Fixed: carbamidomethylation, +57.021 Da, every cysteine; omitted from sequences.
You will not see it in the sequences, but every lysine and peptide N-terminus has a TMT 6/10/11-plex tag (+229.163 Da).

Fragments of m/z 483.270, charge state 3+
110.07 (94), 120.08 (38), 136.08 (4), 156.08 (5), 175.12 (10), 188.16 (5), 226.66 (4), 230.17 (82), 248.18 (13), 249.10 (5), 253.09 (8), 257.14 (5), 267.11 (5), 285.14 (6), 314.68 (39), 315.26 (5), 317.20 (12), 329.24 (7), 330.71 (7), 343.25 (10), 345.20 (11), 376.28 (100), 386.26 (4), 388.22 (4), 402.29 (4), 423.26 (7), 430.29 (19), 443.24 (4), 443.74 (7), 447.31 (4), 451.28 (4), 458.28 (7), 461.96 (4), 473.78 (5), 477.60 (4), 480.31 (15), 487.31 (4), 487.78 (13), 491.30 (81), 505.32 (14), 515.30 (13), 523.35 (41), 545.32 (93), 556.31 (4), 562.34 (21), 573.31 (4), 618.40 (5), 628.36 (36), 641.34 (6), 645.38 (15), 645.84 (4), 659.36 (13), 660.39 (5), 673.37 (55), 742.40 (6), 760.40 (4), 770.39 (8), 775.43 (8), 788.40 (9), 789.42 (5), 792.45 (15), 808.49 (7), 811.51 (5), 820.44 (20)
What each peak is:
* 376.28 = y1
* 110.07 = Imm-H
* 545.32 = b3
* 230.17 = cleaved tag
* 491.30 = y2
* 673.37 = b4
* 314.68 = y3²⁺
* 120.08 = Imm-F
* 628.36 = y3
* 820.44 = b5
* 430.29 = b2
* 645.38 = a4
* 792.45 = a5
* 317.20 = b1
* 253.09 = internal HD
* 775.43 = y4
* 443.74 = y5-NH3²⁺
* 285.14 = internal FH
* 257.14 = internal FH-CO
* 402.29 = a2
* 477.60 = p-NH3³⁺
* 388.22 = y4²⁺
* 443.24 = y5-H2O²⁺
Best hit: SLDQFHDK
How sure: confident, 99%
Modified residues: only the fixed ones
Monoisotopic mass: 1446.7873 Da
Backbone bonds with an ion: 7 of 7
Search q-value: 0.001
Source protein: Calnexin (Canx, P35564)
Precursor neutral mass: 1446.788 Da

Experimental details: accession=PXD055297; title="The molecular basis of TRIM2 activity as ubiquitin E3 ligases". Species in the dataset: Homo sapiens and Mus musculus. Sample details: method: TMT isobaric labelling, high pH reversed-phase fractionation, nanoLC-MS/MS DDA; fraction: fraction 11. The digesting enzyme was trypsin. Spectra were acquired by HCD fragmentation.